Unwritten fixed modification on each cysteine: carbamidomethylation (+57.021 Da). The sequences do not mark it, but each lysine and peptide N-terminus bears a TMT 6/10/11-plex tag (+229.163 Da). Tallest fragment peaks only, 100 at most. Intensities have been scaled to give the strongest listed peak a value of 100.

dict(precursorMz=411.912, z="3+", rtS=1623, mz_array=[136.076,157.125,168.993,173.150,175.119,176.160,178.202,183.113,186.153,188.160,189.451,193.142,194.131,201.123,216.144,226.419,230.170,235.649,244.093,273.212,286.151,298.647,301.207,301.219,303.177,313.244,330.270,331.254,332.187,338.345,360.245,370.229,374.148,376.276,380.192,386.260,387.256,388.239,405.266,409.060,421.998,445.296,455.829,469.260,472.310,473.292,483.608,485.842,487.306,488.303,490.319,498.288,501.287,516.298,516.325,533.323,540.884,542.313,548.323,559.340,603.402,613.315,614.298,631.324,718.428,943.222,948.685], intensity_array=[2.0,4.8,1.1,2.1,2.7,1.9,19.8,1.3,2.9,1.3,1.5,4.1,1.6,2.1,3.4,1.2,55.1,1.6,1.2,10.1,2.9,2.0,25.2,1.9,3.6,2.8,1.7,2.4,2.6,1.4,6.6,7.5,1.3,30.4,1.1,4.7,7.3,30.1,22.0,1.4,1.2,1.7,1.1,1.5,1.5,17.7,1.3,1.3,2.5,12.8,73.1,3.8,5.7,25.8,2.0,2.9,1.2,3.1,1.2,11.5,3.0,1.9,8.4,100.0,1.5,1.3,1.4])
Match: ASQDINK 98%
Mods: only the fixed ones
Backbone bonds with an ion: 6 of 6
Stretches of unproven order: none
Labelled peaks:
b4 631.32
y2 490.32
intact tag 230.17
y1 376.28
b2 388.24
b3 516.30
b1 301.21
y2-NH3 473.29
a3 488.30
a1 273.21
b4-NH3 614.30
b2-H2O 370.23
a2 360.25
b3-H2O 498.29
y3 603.40
b4-H2O 613.32
y4 718.43
y2-H2O 472.31
internal-QD 244.09

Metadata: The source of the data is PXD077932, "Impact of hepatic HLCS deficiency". Sampled organism(s): Mus musculus. Sample details: run type: fraction series; material: liver; genotype: Hlcs floxed; time: 24 h fasted; tmt mix: eGFP-injected control and iCre-injected Hlcs liver knockout; fraction: 15. Cleaved with trypsin. Spectra were acquired by HCD fragmentation; the instrument was Orbitrap Fusion Lumos.